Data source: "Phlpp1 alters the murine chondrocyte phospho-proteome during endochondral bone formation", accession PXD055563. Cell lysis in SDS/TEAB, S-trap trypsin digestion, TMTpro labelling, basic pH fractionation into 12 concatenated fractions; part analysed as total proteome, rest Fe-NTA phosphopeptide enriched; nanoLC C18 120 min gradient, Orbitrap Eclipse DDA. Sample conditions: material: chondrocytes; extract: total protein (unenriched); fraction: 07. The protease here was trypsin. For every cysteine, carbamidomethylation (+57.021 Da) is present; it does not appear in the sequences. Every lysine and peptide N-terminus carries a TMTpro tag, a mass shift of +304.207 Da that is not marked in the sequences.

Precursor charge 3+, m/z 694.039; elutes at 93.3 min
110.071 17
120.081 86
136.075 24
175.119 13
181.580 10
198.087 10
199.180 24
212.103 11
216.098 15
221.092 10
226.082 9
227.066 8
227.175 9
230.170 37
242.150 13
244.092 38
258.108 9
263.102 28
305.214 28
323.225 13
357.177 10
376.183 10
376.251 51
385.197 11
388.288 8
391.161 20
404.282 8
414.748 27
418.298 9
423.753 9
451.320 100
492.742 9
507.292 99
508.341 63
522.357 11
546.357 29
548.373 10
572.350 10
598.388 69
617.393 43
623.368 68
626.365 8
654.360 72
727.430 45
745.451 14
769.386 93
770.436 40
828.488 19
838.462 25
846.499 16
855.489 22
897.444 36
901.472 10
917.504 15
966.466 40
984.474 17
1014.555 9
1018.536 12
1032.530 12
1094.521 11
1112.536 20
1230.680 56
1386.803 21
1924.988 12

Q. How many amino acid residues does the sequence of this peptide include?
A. Its length is 12 residues.

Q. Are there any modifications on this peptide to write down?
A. No, none to report.

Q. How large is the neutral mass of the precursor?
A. Take the m/z, subtract 1.00728, multiply what remains by 3, and you get 2079.095 Da.

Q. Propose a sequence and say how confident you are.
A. AMFDQSQIQEFK (0.99)

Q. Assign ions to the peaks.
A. [(120.081, "imm. F"), (198.087, "internal QS-18"), (216.098, "internal QS"), (242.150, "internal QI"), (244.092, "internal DQ"), (258.108, "internal QE"), (263.102, "internal FD"), (305.214, "cleaved tag"), (376.251, "b1"), (391.161, "internal FDQ"), (451.320, "y1"), (507.292, "b2"), (598.388, "y2"), (626.365, "a3"), (654.360, "b3"), (727.430, "y3"), (769.386, "b4"), (838.462, "y4-17"), (855.489, "y4"), (897.444, "b5"), (966.466, "b6-18"), (984.474, "b6"), (1094.521, "b7-18"), (1112.536, "b7")]